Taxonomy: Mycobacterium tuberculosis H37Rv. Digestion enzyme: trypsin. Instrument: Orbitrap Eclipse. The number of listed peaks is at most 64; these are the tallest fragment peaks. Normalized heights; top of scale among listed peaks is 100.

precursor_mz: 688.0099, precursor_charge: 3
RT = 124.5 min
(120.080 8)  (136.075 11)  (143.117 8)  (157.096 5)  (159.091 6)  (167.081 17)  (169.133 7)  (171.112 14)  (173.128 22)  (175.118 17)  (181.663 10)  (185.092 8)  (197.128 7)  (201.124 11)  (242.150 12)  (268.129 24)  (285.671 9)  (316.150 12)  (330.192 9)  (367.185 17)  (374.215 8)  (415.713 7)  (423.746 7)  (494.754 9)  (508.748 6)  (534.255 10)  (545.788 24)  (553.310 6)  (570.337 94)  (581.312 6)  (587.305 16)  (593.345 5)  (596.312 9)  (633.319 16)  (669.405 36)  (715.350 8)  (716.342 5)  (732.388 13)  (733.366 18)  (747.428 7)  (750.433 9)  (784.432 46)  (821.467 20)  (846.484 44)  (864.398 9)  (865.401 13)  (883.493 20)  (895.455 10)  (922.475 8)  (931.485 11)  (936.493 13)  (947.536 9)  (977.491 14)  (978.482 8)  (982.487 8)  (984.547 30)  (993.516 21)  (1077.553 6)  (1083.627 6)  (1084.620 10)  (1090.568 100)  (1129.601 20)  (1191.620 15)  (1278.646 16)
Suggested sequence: EYKDIVGQFSYVVETER - high, 90%
Formula: C93H140N22O31
Precursor error: +1.2 ppm
Explained intensity: 10%
Cleavages seen: 6 of 16
Protein match: Uncharacterized protein Rv2901c (Rv2901c, P9WL27)
Protein's organism: Mycobacterium tuberculosis
Precursor neutral mass: 2061.008 Da
Stretches of unproven order: E1-F9, E14-E16
Fragment ions: 120.080 [imm(F)] | 136.075 [imm(Y)] | 175.118 [y1+] | 534.255 [y4+] | 633.319 [y5+] | 715.350 [b12++] | 732.388 [y6+] | 895.455 [y7+] | 982.487 [y8+]
Likely also present: VAAAGFDTMLVTVDVPVAGAR (3+, m/z 687.37): 171.112 [b2+] | 242.150 [b3+] | 374.215 [y4+] | 570.337 [y6+] | 669.405 [y7+] | 784.432 [y8+] | 883.493 [y9+] | 984.547 [y10+]